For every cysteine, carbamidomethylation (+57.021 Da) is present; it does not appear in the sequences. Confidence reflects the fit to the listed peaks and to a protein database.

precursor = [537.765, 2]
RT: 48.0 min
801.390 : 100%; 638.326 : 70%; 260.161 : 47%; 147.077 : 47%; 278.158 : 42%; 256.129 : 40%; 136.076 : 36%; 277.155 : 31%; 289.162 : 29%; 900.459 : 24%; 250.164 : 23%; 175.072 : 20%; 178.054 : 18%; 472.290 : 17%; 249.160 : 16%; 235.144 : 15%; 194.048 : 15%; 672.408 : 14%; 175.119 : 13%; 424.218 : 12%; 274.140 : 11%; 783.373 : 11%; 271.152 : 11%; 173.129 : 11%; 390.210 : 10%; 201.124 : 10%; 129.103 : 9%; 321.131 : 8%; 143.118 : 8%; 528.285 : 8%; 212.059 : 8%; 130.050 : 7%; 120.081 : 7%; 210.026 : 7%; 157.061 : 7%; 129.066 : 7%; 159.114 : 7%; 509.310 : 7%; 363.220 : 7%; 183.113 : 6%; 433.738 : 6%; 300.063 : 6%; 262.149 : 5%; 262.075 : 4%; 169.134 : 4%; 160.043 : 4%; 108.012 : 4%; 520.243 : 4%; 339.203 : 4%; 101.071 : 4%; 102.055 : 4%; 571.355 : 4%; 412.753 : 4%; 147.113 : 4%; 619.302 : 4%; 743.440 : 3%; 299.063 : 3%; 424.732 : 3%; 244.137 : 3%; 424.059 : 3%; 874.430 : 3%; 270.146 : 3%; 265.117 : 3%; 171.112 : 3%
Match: SSVYTFQSR [99%]
Chemical formula: C47H71N13O16
Share of listed intensity explained: 47%
Bond coverage: 6 of 8
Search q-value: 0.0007
Neutral mass: 1073.515 Da
Peaks accounted for:
ion	m/z
y1	175.119
y2	262.149
y3	390.210
y5	638.326
y6	801.390
y7	900.459
b2	175.072
b3	274.140
y2-18	244.137
y6-18	783.373
b2-18	157.061
b3-18	256.129
b5-18	520.243
a2	147.077
int(YT)	265.117
immonium Q	101.071
immonium F	120.081
immonium Y	136.076

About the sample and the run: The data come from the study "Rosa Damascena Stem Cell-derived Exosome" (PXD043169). Sampled organism(s): Rosa x damascena. Recorded for this sample: material: stem cell-derived exosome; extract: SDS-PAGE in-gel tryptic digest. Digestion protease: trypsin. These spectra were measured on Q Exactive.